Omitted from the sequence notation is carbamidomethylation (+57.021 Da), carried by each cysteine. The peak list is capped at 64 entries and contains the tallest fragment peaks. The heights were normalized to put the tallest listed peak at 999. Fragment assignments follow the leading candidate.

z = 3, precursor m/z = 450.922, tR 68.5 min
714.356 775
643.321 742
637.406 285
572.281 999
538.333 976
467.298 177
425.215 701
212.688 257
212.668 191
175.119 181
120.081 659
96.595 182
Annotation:
* 572.281 = y4
* 538.333 = b6
* 714.356 = y6
* 643.321 = y5
* 425.215 = y3
* 120.081 = imm F
* 637.406 = b7
* 175.119 = y1
* 467.298 = b5
Sequences that fit:
#1 KGPIAAVAAFSYR (prob. 99%)
Modifications: none
Formula: C63H99N17O16
Calculated mass: 1349.7456 Da
Explained intensity: 90%
Protein match: 3,4-dihydroxyphenylacetate 2,3-dioxygenase (hpaD, A0ACD4B909)
Position in protein: 91-103
Order taken from the database: K1-A5, S11-Y12

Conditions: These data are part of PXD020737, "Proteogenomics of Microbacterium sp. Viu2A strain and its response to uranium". The sample comes from Microbacterium sp. The sample: strain: Viu2A. Protease for the digest: trypsin. The experiment used Q Exactive HF as its mass spectrometer.